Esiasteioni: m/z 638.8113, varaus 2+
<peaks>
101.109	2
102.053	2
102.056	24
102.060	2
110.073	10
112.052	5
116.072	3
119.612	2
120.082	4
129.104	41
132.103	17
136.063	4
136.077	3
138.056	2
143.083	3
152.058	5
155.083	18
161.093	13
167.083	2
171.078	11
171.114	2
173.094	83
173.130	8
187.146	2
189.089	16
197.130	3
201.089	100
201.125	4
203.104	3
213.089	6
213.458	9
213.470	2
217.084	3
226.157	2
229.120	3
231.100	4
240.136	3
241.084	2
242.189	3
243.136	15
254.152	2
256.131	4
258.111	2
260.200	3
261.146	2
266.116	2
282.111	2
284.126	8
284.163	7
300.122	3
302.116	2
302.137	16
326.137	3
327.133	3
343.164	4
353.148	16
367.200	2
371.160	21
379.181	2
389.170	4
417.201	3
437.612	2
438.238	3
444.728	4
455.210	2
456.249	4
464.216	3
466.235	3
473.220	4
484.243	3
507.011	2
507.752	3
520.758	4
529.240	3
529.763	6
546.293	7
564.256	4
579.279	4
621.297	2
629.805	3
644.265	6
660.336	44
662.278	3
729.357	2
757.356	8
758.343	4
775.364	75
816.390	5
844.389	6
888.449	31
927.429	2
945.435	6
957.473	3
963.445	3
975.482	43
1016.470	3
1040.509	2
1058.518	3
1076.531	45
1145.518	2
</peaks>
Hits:
1. AETSIDNREEL - high
Chemical formula: C51H85N15O23; Calculated mass: 1275.5943 Da; Precursor mass error: +10.8 ppm; Organism: Homo sapiens; Order not fixed by the main ion series: A1-E2, R8-E9
Annotated peaks: immonium E = 102.056, y(1) = 132.103, TS-CO internal = 161.093, TS-H2O internal = 171.078, a(2) = 173.094, SI-CO internal = 173.130, TS internal = 189.089, b(2) = 201.089, SI internal = 201.125, ET-CO internal = 203.104, ET-H2O internal = 213.089, ID internal = 229.120, ET internal = 231.100, y(2)-H2O = 243.136, y(2) = 261.146, b(3)-H2O = 284.126, b(3) = 302.137, IDN internal = 343.164, b(4)-H2O = 371.160, y(6)-H2O^2+ = 379.181, b(4) = 389.170, TSID internal = 417.201, y(7)^2+ = 444.728, b(5)-H2O = 484.243, NREE internal = 529.240, y(9)-H2O^2+ = 529.763, y(4) = 546.293, b(10)-H2O^2+ = 564.256, p-H2O^2+ = 629.805, y(5) = 660.336, y(6)-H2O = 757.356, y(6)-NH3 = 758.343, y(6) = 775.364, y(7) = 888.449, y(8)-H2O = 957.473, y(8) = 975.482, b(9) = 1016.470, y(9)-H2O = 1058.518, y(9) = 1076.531, b(10) = 1145.518

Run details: Origin (species): Homo sapiens. Sample details: strain: HAP1; material: cultured cells; extract: HLA class I immunopeptides (W6/32 immunoprecipitation). No protease digestion was performed before the peptides were measured. Peptides were fragmented with HCD and the spectra were recorded on Q Exactive HF.